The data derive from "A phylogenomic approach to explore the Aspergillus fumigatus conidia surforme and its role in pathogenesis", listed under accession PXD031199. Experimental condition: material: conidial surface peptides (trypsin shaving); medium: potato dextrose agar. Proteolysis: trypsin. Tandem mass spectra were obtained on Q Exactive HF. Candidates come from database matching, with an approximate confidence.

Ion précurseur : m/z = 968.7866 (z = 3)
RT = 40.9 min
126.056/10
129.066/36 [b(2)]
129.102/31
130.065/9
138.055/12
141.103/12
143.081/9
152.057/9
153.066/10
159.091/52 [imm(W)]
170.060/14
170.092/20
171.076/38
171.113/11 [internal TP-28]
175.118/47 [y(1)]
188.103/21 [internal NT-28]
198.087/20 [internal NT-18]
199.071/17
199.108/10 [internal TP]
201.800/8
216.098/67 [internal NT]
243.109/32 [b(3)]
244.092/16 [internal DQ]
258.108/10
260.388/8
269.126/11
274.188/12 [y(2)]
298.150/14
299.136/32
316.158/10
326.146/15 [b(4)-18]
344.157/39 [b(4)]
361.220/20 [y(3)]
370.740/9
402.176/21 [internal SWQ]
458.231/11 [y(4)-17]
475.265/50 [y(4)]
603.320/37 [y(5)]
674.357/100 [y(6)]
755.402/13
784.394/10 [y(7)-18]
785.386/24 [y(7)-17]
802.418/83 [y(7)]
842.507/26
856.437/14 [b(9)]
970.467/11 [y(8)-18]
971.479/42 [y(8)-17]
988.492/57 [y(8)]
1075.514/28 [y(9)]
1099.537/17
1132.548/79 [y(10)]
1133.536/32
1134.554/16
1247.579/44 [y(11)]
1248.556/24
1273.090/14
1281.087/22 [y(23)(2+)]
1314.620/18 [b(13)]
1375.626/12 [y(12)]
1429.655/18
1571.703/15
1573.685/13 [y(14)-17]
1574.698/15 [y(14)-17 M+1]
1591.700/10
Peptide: GANTPTSARIETDQSQDGSWQAQNSVR
Probability: 99%
PTMs: none | Calculated mass: 2903.3394 Da | Precursor mass error: -0.5 ppm | Explained intensity: 69%